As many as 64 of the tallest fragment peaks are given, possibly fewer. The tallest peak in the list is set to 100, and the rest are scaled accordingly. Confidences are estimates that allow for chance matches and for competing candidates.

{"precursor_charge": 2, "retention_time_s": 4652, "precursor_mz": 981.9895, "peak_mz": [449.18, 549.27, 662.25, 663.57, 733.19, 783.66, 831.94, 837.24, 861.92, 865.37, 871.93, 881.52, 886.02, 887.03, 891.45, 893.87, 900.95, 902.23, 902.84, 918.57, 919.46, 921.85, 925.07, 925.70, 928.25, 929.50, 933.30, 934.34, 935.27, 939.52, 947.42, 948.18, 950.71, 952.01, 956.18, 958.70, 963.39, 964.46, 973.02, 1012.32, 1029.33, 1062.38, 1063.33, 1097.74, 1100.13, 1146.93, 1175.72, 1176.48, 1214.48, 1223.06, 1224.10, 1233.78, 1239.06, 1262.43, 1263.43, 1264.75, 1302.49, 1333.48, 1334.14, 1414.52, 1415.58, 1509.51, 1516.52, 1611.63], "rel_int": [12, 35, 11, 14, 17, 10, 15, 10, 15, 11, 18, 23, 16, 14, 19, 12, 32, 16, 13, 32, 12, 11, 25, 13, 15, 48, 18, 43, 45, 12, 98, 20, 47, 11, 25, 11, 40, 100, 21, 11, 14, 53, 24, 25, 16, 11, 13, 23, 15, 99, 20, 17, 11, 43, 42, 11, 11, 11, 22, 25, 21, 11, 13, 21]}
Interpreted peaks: 549.27 (y4), 662.25 (y5 +L), 733.19 (y6 +A), 934.34 (y8 +SN), 1062.38 (y9 +Q), 1175.72 (y10 +L), 1262.43 (y11 +S), 1333.48 (y12 +A), 1029.33 (b9), 1414.52 (b13), 1012.32 (b9-NH3), 1611.63 (b15-NH3), 973.02 (parent-H2O++), 1063.33 (y9 iso1), 1263.43 (y11 iso1), 1415.58 (b13 iso1)
Best match: LQDC[Carbamidomethyl]LASLQSNALTIC[Carbamidomethyl]R
Estimated probability: 99%
Calculated monoisotopic mass: 1961.9663 Da; Mass error: -0.9 ppm; Backbone bonds with an ion: 8 of 16

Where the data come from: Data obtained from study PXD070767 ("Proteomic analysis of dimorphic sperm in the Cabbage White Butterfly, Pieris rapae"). The biological material was derived from Pieris rapae rapae. Digest: trypsin. The spectra come from Orbitrap Fusion Lumos, and fragmentation was by CID. MS2 resolution: low (0.5 m/z tolerance).